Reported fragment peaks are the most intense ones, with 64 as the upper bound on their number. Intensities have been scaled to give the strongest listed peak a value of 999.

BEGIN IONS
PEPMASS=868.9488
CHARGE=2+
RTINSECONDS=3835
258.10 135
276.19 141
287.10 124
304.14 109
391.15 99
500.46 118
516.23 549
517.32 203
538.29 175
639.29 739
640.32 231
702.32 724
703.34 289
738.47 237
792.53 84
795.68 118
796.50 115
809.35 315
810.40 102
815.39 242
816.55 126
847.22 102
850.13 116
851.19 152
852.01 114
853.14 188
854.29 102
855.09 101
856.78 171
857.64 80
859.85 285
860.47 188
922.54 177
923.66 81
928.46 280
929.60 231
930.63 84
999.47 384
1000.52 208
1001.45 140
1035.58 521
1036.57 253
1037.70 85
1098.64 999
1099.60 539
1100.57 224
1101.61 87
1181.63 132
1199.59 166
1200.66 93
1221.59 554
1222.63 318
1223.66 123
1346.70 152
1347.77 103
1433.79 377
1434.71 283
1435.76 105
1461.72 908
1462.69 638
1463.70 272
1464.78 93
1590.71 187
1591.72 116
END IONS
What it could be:
- FRPDADILAVTFDEK - 99%
Modifications: none
Chemical formula: C79H121N19O25
Calculated monoisotopic mass: 1735.8781 Da
Precursor mass error: +2.8 ppm
Share of listed intensity explained: 80%
Bonds covered: 11 of 14
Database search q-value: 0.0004
Observed mass: 1735.883 Da
What each peak is: 391.15: y3 +DEK; 538.29: y4 +F; 639.29: y5 +T; 738.47: y6 +V; 809.35: y7 +A; 922.54: y8 +L; 1035.58: y9 +I; 1221.59: y11 +AD; 1433.79: y13 +PD; 304.14: b2 +FR; 516.23: b4 +PD; 702.32: b6 +AD; 815.39: b7 +I; 928.46: b8 +L; 999.47: b9 +A; 500.46: b9^2; 1098.64: b10 +V; 1199.59: b11 +T; 1346.70: b12 +F; 1461.72: b13 +D; 1590.71: b14 +E; 258.10: y2-H2O; 287.10: b2-NH3; 1181.63: b11-H2O; 276.19: a2 or y2; 859.85: parent-H2O^2; 517.32: b4 13C; 640.32: y5 13C; 703.34: b6 13C; 810.40: y7 13C; 816.55: b7 13C; 923.66: y8 13C; 1000.52: b9 13C; 1036.57: y9 13C; 1099.60: b10 13C; 1200.66: b11 13C; 1222.63: y11 13C; 1347.77: b12 13C; 1434.71: y13 13C; 1462.69: b13 13C; 1591.72: b14 13C

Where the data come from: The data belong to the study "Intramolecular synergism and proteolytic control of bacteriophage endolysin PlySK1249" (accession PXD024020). Species listed for the study: Streptococcus agalactiae FSL S3-026 and Streptococcus dysgalactiae subsp. equisimilis SK1249. The sample was digested using trypsin. Low-resolution MS/MS; allow 0.5 m/z on fragment masses.